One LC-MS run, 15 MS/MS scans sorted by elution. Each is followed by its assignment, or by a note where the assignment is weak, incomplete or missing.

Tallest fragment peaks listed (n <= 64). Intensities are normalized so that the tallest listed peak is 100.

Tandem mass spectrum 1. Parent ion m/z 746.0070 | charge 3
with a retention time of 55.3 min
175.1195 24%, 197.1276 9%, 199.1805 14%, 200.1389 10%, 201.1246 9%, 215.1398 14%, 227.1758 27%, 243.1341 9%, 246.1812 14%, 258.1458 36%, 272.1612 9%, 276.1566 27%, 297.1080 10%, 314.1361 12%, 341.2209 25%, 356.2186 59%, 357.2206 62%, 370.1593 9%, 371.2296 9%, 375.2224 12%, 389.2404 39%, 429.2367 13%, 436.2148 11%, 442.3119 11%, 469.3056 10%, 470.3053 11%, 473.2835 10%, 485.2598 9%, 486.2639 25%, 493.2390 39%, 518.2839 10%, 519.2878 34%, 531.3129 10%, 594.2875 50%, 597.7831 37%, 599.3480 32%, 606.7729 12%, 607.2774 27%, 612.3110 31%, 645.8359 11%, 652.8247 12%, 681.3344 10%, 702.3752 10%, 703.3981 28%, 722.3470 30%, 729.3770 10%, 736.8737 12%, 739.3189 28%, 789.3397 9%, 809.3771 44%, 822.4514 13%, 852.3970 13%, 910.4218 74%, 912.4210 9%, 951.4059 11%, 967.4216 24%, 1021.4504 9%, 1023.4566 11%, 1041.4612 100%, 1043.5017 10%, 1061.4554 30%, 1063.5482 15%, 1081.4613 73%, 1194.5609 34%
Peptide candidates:
1) HQGGSSQGLDNIMTSQTGSSSR selected as M+1 (0.99)
Modifications: none
Peak annotations:
175.1195,y1
370.1593,b8^2
436.2148,y4
493.2390,y5
594.2875,y6
597.7831,b12^2
722.3470,y7
739.3189,b8
809.3771,y8
852.3970,b9
910.4218,y9
967.4216,b10
1023.4566,y10-H2O
1041.4612,y10
1081.4613,b11
1194.5609,b12

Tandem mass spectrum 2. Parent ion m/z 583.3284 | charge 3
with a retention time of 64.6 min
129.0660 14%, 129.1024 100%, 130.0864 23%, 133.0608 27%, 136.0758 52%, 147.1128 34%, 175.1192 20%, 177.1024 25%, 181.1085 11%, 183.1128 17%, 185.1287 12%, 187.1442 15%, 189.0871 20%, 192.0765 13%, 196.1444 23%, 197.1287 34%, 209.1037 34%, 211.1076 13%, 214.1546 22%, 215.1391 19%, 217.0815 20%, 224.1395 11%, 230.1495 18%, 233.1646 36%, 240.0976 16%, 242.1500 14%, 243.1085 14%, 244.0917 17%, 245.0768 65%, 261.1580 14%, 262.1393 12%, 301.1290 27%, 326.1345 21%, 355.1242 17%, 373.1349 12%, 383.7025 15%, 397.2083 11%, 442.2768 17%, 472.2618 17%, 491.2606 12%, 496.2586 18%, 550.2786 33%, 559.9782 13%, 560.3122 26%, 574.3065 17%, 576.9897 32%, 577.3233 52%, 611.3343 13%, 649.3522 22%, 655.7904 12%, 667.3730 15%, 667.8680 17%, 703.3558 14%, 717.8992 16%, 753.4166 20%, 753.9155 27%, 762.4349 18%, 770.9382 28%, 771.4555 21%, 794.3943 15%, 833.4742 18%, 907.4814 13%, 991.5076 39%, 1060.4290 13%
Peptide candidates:
1) QLATLTKPDKELFDK selected as M+1 (0.99)
Modifications: none
Peak annotations:
129.1024,y1-H2O
130.0864,y1-NH3
147.1128,y1
214.1546,a2
224.1395,b2-H2O
242.1500,b2
262.1393,y2
397.2083,b4-NH3
496.2586,y8^2
560.3122,y9^2
576.9897,parent-H2O^3
577.3233,parent-NH3^3
611.3343,b6-NH3
667.3730,y11^2
717.8992,y12^2
753.4166,y13^2
753.9155,y13^2 13C
991.5076,y8

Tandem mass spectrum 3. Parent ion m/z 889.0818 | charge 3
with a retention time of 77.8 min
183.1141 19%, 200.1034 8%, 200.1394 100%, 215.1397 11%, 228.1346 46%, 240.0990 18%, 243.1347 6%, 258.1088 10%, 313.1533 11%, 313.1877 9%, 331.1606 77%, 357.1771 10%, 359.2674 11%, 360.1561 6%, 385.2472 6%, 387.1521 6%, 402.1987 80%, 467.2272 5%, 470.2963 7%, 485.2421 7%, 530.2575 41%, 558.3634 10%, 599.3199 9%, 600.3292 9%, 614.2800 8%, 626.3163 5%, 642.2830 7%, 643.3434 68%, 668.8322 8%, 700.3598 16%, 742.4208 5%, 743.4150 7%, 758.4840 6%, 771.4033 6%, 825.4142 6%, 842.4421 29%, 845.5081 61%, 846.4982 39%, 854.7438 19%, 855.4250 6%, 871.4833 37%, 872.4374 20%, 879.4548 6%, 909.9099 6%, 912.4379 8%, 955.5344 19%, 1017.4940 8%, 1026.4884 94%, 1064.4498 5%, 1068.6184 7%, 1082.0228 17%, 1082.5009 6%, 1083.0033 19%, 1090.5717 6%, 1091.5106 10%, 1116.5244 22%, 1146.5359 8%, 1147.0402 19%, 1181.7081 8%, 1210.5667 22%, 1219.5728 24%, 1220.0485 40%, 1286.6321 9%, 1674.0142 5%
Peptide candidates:
1) NIEQEPM(ox)SEGSYN(deam)ALIATTHDLSK (0.80)
Peak annotations:
200.1394,a2
228.1346,b2
357.1771,b3
387.1521,internal-EQE
467.2272,b4-H2O
485.2421,b4
599.3199,y5
614.2800,b5
700.3598,y6
855.4250,y8-NH3
872.4374,y8
1017.4940,y19-H2O^2
1026.4884,y19^2
1082.5009,y20-NH3^2
1146.5359,y21-NH3^2
1147.0402,y21-NH3^2 13C
1210.5667,y22-H2O^2
1219.5728,y22^2

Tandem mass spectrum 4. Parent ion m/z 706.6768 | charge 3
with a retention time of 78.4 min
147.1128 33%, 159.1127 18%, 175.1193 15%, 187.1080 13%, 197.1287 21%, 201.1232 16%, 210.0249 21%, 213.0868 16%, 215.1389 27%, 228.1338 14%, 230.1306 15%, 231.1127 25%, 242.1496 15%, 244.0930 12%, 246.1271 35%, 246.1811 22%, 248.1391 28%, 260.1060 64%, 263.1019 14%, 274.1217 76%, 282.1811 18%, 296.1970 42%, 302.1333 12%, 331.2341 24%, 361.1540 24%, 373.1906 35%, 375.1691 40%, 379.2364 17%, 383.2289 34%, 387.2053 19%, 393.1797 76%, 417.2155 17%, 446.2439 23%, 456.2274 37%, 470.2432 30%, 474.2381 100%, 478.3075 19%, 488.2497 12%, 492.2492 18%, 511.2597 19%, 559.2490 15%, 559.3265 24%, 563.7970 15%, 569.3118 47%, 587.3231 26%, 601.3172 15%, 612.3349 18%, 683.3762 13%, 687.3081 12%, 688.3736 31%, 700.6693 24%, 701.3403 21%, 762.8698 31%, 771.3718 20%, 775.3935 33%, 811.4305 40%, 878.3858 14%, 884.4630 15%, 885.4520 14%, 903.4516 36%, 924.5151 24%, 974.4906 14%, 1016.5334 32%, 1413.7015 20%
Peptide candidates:
1) QFSVDQPDLNYHEEAVVK (0.90)
Modifications: none
Peak annotations:
147.1128,y1
246.1811,y2
248.1391,a2
559.2490,b5-H2O
601.3172,y10^2
687.3081,b6-H2O
700.6693,parent-H2O^3
762.8698,y13-NH3^2
811.4305,y7
878.3858,b15-H2O^2
974.4906,y8
1413.7015,y12

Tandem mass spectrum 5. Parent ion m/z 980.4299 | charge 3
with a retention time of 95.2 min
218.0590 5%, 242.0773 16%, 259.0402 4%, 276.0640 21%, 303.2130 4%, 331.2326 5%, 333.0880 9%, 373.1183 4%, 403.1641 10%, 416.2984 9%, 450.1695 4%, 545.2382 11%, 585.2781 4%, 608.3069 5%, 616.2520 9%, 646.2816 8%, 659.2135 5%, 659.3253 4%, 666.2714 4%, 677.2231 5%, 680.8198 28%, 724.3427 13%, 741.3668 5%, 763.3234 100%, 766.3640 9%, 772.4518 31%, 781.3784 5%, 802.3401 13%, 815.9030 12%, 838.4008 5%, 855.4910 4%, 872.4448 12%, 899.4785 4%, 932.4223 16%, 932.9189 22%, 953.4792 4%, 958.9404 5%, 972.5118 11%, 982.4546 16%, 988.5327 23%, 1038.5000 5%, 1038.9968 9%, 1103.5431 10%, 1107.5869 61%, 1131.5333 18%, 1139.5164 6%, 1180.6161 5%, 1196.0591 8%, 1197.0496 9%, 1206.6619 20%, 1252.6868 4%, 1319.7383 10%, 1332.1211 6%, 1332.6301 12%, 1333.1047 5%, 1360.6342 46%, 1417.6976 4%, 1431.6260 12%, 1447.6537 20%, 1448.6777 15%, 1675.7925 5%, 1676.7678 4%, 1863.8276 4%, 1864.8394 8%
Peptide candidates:
1) DC(cam)GSQEGEIVGMDISPC(cam)DSEPC(cam)VLKR selected as M+1 (0.99)
Modifications: carbamidomethylation on C2, carbamidomethylation on C17 and carbamidomethylation on C22
Peak annotations:
276.0640,b2
303.2130,y2
333.0880,b3
373.1183,internal-PC(cam)D
403.1641,internal-VGMD
416.2984,y3
659.2135,b6-H2O
677.2231,b6
680.8198,y11^2
724.3427,y12^2
772.4518,y6
838.4008,y14^2
932.4223,y16^2
932.9189,y16^2 13C
988.5327,y8
1038.5000,y18^2
1038.9968,y18^2 13C
1103.5431,y9
1131.5333,y20^2
1196.0591,y21^2
1332.1211,y24^2
1332.6301,y24^2 13C
1360.6342,y11
1447.6537,y12
1675.7925,y14
1863.8276,y16
1864.8394,y16 13C

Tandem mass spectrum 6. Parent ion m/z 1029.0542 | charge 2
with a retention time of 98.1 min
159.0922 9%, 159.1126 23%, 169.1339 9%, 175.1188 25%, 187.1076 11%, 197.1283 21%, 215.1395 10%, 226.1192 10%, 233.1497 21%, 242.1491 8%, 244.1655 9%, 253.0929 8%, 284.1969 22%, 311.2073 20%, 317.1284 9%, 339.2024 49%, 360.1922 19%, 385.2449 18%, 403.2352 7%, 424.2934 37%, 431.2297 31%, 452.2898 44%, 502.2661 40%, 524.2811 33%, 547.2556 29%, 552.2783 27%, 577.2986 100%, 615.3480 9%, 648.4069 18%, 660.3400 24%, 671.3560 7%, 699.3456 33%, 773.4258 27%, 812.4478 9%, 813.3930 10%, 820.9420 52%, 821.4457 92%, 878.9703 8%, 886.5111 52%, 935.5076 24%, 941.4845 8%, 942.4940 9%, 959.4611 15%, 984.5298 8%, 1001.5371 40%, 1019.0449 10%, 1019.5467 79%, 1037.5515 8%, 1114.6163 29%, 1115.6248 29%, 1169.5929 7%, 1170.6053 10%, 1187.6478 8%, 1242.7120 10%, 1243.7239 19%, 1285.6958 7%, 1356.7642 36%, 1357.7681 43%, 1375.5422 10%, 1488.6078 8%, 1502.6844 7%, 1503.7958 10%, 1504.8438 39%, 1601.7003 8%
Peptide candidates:
1) SVLDHFNKIDILINNSGR selected as M+2 (0.99)
Modifications: none
Peak annotations:
159.1126,a2
175.1188,y1
187.1076,b2
524.2811,a5
547.2556,y5
552.2783,b5
660.3400,y6
699.3456,b6
773.4258,y7
813.3930,b7
820.9420,y14^2
821.4457,y14^2 13C
886.5111,y8
941.4845,b8
942.4940,b8 13C
984.5298,y17^2
1001.5371,y9
1019.0449,parent-H2O^2
1019.5467,parent-NH3^2
1037.5515,b9-NH3
1114.6163,y10
1115.6248,y10 13C
1169.5929,b10
1170.6053,b10 13C
1242.7120,y11
1243.7239,y11 13C
1356.7642,y12
1357.7681,y12 13C

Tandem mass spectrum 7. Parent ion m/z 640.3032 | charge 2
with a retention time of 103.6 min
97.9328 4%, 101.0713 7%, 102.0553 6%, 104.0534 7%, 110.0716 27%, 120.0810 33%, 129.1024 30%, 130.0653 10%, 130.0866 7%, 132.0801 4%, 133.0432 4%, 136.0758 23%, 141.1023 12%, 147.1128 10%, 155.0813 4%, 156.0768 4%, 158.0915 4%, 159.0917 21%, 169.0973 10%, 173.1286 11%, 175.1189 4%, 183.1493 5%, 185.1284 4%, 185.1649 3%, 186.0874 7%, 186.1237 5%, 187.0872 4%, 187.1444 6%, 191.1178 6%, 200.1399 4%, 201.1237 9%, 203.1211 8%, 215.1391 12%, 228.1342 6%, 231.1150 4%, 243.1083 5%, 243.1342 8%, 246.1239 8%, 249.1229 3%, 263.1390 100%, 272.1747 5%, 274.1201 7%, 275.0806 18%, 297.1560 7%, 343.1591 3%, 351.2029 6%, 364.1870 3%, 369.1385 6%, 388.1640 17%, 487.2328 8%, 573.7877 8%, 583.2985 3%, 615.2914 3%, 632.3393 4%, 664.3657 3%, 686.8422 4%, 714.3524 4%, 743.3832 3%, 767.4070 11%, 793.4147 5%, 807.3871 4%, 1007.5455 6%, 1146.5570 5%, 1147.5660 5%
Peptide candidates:
1) NC(cam)IVQVDSTPF (0.99)
Modifications: carbamidomethylation on C2
Peak annotations:
101.0713,imm Q
120.0810,imm F
133.0432,imm C(cam)
263.1390,y2
275.0806,b2
343.1591,internal-QVD
364.1870,y3
388.1640,b3
487.2328,b4
615.2914,b5

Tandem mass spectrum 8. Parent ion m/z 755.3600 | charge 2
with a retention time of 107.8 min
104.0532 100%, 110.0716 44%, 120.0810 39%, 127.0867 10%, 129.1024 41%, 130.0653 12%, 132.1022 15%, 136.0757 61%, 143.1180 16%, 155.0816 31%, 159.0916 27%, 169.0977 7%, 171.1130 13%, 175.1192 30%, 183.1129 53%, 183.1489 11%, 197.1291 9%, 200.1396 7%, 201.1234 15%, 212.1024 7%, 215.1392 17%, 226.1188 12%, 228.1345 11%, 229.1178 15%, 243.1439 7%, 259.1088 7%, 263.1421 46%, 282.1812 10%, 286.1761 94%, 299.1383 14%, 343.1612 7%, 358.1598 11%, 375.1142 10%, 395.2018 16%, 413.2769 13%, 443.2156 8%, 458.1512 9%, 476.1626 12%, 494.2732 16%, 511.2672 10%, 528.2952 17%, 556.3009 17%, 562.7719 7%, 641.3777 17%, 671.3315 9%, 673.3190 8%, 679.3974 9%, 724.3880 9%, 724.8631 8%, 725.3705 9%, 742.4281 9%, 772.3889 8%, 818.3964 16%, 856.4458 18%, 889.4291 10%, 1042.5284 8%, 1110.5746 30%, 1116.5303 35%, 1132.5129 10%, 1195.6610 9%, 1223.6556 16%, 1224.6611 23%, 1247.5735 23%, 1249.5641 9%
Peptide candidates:
1) KNWVLTGSDDMML (0.99)
Modifications: none
Peak annotations:
104.0532,imm M
132.1022,y1
159.0916,imm W
226.1188,b2-NH3
243.1439,b2
263.1421,y2
375.1142,internal-GSDD
511.2672,b4-NH3
528.2952,b4
641.3777,b5
742.4281,b6
1116.5303,b10
1247.5735,b11
1249.5641,y11-H2O

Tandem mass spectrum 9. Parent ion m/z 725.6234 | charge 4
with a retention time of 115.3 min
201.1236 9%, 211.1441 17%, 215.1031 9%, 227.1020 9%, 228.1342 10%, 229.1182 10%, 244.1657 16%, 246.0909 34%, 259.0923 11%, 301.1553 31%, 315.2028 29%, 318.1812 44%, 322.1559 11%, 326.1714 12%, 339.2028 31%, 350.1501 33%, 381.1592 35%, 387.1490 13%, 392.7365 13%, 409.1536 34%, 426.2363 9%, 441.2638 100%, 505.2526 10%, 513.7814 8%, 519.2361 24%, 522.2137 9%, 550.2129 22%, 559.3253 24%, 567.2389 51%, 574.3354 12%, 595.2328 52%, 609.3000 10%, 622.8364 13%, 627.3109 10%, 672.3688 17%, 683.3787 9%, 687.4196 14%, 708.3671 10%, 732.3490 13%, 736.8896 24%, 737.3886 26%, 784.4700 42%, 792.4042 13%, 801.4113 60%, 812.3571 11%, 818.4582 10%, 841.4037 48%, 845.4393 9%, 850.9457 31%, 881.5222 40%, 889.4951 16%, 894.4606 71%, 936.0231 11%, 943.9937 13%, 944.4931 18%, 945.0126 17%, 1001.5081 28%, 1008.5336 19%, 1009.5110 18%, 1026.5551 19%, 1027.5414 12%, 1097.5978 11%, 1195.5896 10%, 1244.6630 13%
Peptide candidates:
1) ATPLQSGGSVDVSVEEVFAHAMKPFPAK (0.99)
Modifications: none
Peak annotations:
201.1236,y2-NH3
315.2028,y3
318.1812,internal-VFA
339.2028,internal-PLQ
426.2363,internal-PLQS
513.7814,y9^2
559.3253,y5
622.8364,y11^2
672.3688,y12^2
687.4196,y6
736.8896,y13^2
737.3886,y13^2 13C
792.4042,y14-H2O^2
801.4113,y14^2
818.4582,y7
850.9457,y15^2
889.4951,y8
894.4606,y16^2
943.9937,y17^2
944.4931,y17^2 13C
1001.5081,y18^2
1026.5551,y9
1097.5978,y10
1244.6630,y11

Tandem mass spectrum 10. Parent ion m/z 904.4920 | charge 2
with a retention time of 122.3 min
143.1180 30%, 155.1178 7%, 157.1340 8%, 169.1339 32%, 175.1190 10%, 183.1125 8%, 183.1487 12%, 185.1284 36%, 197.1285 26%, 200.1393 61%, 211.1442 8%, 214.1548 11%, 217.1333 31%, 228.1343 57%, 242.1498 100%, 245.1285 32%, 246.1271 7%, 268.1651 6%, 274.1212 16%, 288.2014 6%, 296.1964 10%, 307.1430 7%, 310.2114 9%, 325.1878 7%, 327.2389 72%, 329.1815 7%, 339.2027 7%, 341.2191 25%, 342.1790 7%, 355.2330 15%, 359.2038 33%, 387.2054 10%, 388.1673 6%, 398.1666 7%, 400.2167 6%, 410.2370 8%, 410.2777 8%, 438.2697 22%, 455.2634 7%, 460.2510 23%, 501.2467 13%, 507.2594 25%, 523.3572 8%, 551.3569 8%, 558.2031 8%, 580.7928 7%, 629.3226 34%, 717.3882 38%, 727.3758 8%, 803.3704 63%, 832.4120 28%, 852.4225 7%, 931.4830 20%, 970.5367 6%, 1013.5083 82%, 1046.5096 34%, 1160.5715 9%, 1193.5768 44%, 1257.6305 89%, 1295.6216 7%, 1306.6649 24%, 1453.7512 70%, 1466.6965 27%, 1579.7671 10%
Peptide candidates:
1) IAGIPVPFPLPNADVC(cam)K (0.99)
Modifications: carbamidomethylation on C16
Peak annotations:
157.1340,a2
185.1284,b2
214.1548,a3
242.1498,b3
268.1651,internal-GIP
307.1430,y2
310.2114,internal-IPV
325.1878,internal-LPN
327.2389,a4
339.2027,internal-AGIP
342.1790,internal-PFP
355.2330,b4
398.1666,internal-PNAD
455.2634,internal-PFPL
507.2594,y9^2
523.3572,a6
551.3569,b6
580.7928,y10^2
629.3226,y11^2
727.3758,y13^2
803.3704,y7
1013.5083,y9
1160.5715,y10
1257.6305,y11
1453.7512,y13

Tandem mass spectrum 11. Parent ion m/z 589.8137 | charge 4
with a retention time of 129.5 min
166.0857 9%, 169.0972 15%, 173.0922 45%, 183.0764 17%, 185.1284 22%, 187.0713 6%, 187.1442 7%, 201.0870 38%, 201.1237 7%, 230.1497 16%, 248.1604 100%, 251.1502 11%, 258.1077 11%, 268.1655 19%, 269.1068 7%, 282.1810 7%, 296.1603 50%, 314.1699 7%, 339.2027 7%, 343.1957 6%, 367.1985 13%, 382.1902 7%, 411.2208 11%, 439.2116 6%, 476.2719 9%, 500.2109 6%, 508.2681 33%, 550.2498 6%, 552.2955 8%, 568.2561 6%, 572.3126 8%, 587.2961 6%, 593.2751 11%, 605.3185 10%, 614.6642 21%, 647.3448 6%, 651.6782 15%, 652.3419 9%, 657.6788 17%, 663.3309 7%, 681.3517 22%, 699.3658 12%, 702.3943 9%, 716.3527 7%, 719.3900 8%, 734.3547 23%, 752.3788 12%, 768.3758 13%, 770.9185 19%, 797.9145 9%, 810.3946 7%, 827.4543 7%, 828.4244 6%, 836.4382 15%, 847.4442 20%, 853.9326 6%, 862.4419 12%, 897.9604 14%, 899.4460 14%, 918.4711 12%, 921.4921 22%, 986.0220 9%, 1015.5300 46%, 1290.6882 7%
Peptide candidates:
1) EALAEGLMHLFKPAIEELDTK selected as M+1 (0.99)
Modifications: none
Peak annotations:
169.0972,internal-PA
173.0922,a2
183.0764,b2-H2O
185.1284,internal-AL
187.0713,internal-EG
201.0870,b2
230.1497,y2-H2O
248.1604,y2
251.1502,internal-HL
258.1077,internal-AEG
269.1068,internal-MH
282.1810,internal-PAI
296.1603,b3-H2O
314.1699,b3
367.1985,b4-H2O
382.1902,internal-LMH
411.2208,internal-PAIE
439.2116,internal-GLMH
476.2719,y4
508.2681,y9^2
572.3126,y10^2
587.2961,y5-H2O
605.3185,y5
614.6642,y16^3
657.6788,y17^3
681.3517,y18^3
702.3943,y12^2
716.3527,y6-H2O
719.3900,b13^2
734.3547,y6
770.9185,y13^2
836.4382,y14^2
847.4442,y7
918.4711,y8
921.4921,y16^2
986.0220,y17^2
1015.5300,y9
1290.6882,y11

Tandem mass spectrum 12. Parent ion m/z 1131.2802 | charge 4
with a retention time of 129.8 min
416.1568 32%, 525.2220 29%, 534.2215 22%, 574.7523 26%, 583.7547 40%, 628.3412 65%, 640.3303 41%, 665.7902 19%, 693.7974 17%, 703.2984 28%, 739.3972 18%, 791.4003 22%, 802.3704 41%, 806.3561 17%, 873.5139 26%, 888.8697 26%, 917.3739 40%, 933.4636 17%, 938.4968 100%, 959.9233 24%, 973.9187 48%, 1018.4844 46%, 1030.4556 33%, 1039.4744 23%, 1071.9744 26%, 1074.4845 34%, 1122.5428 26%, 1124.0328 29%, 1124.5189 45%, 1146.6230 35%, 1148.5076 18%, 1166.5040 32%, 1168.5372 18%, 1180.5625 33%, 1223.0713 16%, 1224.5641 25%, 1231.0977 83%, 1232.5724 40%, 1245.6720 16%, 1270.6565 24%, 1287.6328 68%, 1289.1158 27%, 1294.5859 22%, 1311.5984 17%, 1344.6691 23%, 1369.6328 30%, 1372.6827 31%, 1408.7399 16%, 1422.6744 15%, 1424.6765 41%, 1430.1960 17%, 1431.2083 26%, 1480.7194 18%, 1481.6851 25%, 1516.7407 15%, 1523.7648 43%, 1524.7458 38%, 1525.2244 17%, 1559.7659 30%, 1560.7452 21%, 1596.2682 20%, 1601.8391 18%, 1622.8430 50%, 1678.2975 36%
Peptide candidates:
1) DHYPHGVC(cam)TVYGSSTDGLITIVAC(cam)LEDHKFEPQNFWNGR selected as M+2 (0.99)
Modifications: carbamidomethylation on C8 and carbamidomethylation on C24
Peak annotations:
416.1568,b3
525.2220,b9-H2O^2
534.2215,b9^2
574.7523,b10-H2O^2
583.7547,b10^2
693.7974,b12^2
806.3561,b7
888.8697,b16^2
917.3739,b17^2
973.9187,b18^2
1018.4844,y8
1030.4556,b19^2
1071.9744,b20-H2O^2
1074.4845,y17^2
1124.0328,y18^2
1148.5076,b10-H2O
1166.5040,b10
1180.5625,y19^2
1231.0977,y20^2
1287.6328,y21^2
1294.5859,y10
1372.6827,y23^2
1422.6744,y11
1430.1960,y24^2
1480.7194,y25^2
1559.7659,y12
1596.2682,y28^2
1678.2975,b30-H2O^2

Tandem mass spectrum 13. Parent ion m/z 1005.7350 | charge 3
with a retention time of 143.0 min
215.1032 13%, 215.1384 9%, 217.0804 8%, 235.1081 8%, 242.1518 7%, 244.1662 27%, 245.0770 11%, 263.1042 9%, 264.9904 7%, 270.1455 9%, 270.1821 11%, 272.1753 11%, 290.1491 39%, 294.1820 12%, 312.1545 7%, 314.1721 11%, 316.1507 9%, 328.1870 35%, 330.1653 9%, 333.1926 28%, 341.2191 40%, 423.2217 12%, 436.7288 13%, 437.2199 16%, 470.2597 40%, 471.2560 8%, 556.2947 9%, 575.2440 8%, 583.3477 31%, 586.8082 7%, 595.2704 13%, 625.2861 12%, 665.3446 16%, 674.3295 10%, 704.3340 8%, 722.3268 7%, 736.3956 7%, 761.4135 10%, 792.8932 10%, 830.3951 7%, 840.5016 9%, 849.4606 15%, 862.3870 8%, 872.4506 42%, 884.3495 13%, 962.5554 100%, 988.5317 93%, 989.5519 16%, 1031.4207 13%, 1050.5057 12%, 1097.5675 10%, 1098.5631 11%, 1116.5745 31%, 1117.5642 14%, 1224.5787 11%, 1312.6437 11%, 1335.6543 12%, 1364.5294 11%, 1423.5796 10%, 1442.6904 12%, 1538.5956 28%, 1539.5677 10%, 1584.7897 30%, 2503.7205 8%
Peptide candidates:
1) QMVSEVDEDGSGEIDFDEFC(cam)EMMWK selected as M+2 (0.90)
Modifications: carbamidomethylation on C20
Peak annotations:
333.1926,y2
575.2440,b5
595.2704,y4
674.3295,b6
884.3495,y6
1031.4207,y7

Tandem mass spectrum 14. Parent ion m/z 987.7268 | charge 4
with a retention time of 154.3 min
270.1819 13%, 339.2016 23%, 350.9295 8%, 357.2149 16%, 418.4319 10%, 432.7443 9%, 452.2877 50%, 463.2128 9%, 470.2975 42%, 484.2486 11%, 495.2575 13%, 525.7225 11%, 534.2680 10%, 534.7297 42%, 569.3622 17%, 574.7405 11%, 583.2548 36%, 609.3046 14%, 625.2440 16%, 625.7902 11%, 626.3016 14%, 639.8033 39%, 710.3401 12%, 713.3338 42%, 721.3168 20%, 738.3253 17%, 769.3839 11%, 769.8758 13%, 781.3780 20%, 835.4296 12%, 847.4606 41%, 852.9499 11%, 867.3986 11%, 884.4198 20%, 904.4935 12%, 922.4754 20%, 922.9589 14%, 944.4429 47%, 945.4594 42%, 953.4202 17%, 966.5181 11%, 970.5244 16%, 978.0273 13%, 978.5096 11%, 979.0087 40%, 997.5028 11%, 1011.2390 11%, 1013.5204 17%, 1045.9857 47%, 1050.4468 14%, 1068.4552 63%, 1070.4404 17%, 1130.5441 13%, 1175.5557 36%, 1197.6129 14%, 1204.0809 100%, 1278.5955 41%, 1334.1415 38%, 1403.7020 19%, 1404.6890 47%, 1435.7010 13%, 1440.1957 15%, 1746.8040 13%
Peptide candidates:
1) C(cam)AAHGQLSQDPIFLGFLNMVEGWKDSVYATNFNSK selected as M+3 (0.90)
Modifications: carbamidomethylation on C1
Peak annotations:
495.2575,y4
525.7225,b10-H2O^2
534.7297,b10^2
574.7405,b11-NH3^2
583.2548,b11^2
609.3046,y5
625.2440,b6
639.8033,b12^2
710.3401,y6
713.3338,b13^2
721.3168,b7-NH3
738.3253,b7
769.8758,b14^2
781.3780,y7
922.9589,y16^2
944.4429,y8
953.4202,b9
1050.4468,b10-H2O
1068.4552,b10
1130.5441,y10
1175.5557,y20^2
1204.0809,y21^2
1278.5955,b12
1334.1415,y23^2

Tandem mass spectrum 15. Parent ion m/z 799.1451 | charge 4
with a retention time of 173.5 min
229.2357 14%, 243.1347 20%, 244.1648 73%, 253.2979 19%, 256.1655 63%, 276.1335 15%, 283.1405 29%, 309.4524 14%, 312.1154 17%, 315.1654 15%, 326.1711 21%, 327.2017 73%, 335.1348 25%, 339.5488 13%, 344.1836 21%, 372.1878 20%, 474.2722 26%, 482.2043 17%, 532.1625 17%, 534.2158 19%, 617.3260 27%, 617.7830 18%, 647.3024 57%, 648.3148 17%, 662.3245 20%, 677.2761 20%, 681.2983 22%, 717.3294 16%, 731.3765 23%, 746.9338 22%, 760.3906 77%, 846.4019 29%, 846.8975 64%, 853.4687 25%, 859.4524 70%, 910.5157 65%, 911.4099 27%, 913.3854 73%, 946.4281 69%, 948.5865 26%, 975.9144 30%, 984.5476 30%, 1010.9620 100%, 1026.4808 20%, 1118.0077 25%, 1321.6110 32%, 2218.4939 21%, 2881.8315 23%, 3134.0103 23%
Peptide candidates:
1) AGFEEIIVVTLEAEAAEVSHALTMYC(cam)NPK selected as M+1 (0.99)
Modifications: carbamidomethylation on C26
Peak annotations:
243.1347,internal-EI
244.1648,y2
276.1335,b3
534.2158,b5
617.7830,y10^2
647.3024,b6
681.2983,y5
760.3906,b7
846.4019,y15^2
846.8975,y15^2 13C
859.4524,b8
913.3854,y7
946.4281,y17^2
1010.9620,y18^2
1026.4808,y8
1118.0077,y20^2
1321.6110,y11

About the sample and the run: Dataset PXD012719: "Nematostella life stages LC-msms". Species of origin: Nematostella vectensis. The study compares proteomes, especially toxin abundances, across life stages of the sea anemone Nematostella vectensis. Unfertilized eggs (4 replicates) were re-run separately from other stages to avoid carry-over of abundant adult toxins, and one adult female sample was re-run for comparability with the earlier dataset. Cleavage enzyme: trypsin. For these measurements the instrument was Q Exactive and fragmentation was done by HCD.